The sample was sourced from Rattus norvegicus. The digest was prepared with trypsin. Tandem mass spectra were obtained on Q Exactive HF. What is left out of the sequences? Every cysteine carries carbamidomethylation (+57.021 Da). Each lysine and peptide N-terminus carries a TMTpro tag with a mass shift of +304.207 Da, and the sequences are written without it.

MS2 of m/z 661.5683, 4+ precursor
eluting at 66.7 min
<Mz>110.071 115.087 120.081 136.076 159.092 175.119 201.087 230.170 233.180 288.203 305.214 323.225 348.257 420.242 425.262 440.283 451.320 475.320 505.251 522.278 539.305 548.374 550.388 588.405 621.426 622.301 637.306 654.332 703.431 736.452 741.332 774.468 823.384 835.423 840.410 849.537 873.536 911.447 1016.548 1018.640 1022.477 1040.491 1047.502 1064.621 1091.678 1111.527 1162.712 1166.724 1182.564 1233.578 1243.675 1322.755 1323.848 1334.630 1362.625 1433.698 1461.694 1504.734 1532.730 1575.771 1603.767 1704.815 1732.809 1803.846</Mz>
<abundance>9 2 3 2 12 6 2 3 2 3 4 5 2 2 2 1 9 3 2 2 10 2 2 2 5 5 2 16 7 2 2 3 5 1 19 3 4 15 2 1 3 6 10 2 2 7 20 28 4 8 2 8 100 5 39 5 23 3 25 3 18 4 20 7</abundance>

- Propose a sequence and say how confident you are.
  DSDGRPDWEVAAEAWDNHLR
Reliability: 99%

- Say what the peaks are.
  110.071 immonium H, 159.092 immonium W, 175.119 y(1), 201.087 internal AE, 288.203 y(2), 305.214 tag ion, 420.242 b(1), 425.262 y(3), 522.278 y(4)-NH3, 539.305 y(4), 622.301 b(3), 637.306 y(5)-NH3, 654.332 y(5), 823.384 y(6)-NH3, 835.423 b(5), 840.410 y(6), 911.447 y(7), 1022.477 y(8)-H2O, 1040.491 y(8), 1047.502 b(7), 1111.527 y(9), 1182.564 y(10), 1233.578 b(8), 1334.630 a(9), 1362.625 b(9), 1433.698 a(10), 1461.694 b(10), 1504.734 a(11), 1532.730 b(11), 1575.771 a(12), 1603.767 b(12), 1704.815 a(13), 1732.809 b(13), 1803.846 b(14)

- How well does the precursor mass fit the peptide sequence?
  Calc. m/z 661.5681, error +0.3 ppm.

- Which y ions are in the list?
  y1, y2, y3, y4, y5, y6, y7, y8, y9 and y10.